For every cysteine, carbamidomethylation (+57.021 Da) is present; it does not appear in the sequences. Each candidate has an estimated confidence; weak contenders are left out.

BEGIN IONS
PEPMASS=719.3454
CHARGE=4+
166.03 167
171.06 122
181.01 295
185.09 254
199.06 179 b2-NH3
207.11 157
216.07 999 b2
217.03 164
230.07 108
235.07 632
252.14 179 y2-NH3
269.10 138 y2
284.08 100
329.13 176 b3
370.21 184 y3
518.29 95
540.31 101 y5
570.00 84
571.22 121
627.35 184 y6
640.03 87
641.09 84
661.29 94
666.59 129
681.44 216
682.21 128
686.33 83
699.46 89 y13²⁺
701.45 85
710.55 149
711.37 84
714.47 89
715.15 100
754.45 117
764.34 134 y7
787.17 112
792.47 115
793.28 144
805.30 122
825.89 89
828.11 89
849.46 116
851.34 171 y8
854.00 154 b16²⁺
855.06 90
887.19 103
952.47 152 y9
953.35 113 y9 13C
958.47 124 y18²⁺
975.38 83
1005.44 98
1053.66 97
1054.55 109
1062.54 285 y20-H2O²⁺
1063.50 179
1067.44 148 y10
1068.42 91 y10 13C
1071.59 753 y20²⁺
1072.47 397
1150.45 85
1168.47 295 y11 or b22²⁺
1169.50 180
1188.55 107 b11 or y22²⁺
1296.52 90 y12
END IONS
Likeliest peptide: SQLAVPHPETQDSSTQTDTSHSGITNK[+8.0142]
Confidence: confident, 99%
Alternative assignments: nothing close
Modifications: a heavy SILAC label on K27 | Intensity explained: 45% | Source protein: Sperm-associated antigen 5 (SPAG5, Q96R06) | Location: 457-483

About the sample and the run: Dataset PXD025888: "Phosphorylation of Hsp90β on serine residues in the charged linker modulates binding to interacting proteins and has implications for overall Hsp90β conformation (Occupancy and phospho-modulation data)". The sample was sourced from Homo sapiens. Data were collected on Orbitrap Fusion. The fragment scans are low resolution (about ±0.5 m/z).